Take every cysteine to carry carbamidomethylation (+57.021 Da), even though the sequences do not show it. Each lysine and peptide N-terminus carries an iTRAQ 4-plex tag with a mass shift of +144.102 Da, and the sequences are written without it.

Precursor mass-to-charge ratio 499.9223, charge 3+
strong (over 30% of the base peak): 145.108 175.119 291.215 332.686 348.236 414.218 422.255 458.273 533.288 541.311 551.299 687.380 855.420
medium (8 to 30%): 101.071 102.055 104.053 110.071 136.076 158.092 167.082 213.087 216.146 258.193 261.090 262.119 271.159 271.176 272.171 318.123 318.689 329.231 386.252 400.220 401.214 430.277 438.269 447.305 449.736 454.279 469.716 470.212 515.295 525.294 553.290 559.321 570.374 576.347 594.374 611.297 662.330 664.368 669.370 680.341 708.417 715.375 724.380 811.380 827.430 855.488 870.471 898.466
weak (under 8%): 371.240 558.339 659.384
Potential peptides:
- ALETQMEEMK: firm
Modifications: only the fixed ones
Elemental formula: C57[13C]6H108N14[15N]2O21S2
Calculated monoisotopic mass: 1496.7458 Da
Bonds covered: 9 of 9
Protein match: Myosin-11 (Myh11, O08638)
Protein positions: 1536-1545
Residues the ladder does not order: none
Assigned peaks: 291.215 -> y1+, 422.255 -> y2+, 551.299 -> y3+, 680.341 -> y4+, 811.380 -> y5+, 216.146 -> b1+, 329.231 -> b2+, 458.273 -> b3+, 559.321 -> b4+, 687.380 -> b5+, 533.288 -> y3-H2O+, 662.330 -> y4-H2O+, 541.311 -> b4-H2O+, 669.370 -> b5-H2O+, 430.277 -> a3+, 659.384 -> a5+, 261.090 -> internal ME, 101.071 -> immonium Q, 102.055 -> immonium E, 104.053 -> immonium M, 145.108 -> cleaved tag

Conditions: Organism of origin: Mus musculus. Sample conditions: material: sperm; itraq mix: Cmtm4 knockout and wild type. Digestion was done with trypsin. Measurements were performed with Q Exactive as the instrument.